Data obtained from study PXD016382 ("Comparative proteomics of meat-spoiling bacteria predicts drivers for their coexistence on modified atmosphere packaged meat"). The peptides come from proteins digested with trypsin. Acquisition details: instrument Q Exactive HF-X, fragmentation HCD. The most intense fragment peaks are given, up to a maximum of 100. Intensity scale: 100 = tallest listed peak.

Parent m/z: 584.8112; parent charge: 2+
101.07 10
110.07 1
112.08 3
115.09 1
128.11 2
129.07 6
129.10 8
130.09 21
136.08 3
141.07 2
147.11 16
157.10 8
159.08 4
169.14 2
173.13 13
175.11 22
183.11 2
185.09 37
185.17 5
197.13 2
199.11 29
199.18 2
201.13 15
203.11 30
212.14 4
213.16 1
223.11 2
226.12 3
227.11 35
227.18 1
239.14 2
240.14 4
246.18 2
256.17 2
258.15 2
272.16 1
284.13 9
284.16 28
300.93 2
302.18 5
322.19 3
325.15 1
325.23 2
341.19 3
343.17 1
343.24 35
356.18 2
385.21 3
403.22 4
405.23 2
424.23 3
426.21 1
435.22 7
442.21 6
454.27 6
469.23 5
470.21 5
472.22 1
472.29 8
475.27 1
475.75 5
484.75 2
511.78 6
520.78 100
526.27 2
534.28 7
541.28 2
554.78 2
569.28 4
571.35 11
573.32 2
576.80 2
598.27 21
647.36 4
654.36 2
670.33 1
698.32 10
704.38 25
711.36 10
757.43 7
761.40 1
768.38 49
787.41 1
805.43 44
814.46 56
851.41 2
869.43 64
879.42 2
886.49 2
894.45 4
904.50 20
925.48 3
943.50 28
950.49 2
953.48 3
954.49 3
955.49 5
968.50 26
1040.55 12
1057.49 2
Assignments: y9^2+ 520.78 | y7 814.46 | y3 343.24 | y8 943.50 | b6 598.27 | y1-17 130.09 | y1 147.11 | y9 1040.55 | y5 571.35 | a2 101.07 | PEGWVE internal 698.32 | PEG internal 284.13 | y1-18 129.10 | y4 472.29 | y6 757.43 | y4-18 454.27 | y9-18^2+ 511.78 | b2 129.07 | PEGW internal 470.21 | PEGWV internal 569.28 | b3 226.12 | y8-18 925.48 | y2 246.18 | y3-18 325.23 | EGWV internal 472.22
Hits:
#1 GAPEGWVEPVK, very strong
Mods: none
Theoretical neutral mass: 1167.5924 Da
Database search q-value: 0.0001
Residues the ladder does not order: G1-A2